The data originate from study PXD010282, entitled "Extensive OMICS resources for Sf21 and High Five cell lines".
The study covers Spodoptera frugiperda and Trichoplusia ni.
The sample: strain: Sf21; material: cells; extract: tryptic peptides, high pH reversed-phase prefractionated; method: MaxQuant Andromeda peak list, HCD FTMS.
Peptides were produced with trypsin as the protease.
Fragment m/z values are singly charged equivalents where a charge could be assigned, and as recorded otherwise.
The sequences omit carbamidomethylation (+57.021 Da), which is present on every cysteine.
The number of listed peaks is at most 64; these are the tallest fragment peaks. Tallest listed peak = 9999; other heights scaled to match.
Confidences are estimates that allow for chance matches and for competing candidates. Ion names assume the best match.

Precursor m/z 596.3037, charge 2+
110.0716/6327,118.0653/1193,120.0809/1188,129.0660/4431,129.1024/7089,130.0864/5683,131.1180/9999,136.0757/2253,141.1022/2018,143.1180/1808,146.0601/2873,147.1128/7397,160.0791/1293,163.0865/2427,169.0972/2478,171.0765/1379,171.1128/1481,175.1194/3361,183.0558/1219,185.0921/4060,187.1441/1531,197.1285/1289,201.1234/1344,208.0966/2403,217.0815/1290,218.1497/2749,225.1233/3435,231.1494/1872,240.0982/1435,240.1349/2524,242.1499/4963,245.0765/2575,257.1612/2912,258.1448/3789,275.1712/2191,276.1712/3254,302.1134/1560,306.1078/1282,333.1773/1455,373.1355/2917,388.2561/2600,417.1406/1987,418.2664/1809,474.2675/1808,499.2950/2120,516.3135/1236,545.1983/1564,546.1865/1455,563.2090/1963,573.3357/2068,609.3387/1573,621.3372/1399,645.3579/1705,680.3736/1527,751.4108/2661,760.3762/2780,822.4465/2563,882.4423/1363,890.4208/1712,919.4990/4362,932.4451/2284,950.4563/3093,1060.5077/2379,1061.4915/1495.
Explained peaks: {"147.1128": "y1 +K", "275.1712": "y2 +Q", "388.2561": "y3 +L", "516.3135": "y4 +Q", "645.3579": "y5 +E", "760.3762": "y6 +D", "950.4563": "y7 +W[Trp->Kynurenin]", "242.1499": "b2 +LQ", "129.1024": "y1-H2O", "130.0864": "y1-NH3", "257.1612": "y2-H2O", "258.1448": "y2-NH3", "932.4451": "y7-H2O", "1060.5077": "y8-H2O", "1061.4915": "y8-NH3", "225.1233": "b2-NH3", "373.1355": "internal DEQ", "563.2090": "internal QW[Trp->Kynurenin]DE"}
Best candidate: LQW[Trp->Kynurenin]DEQLQK (prob. 0.90)
PTMs: oxidation to kynurenine on W3
Calculated monoisotopic mass: 1190.5932 Da
Precursor mass error: -0.3 ppm
Backbone bonds with an ion: 7 of 8
Observed mass: 1190.593 Da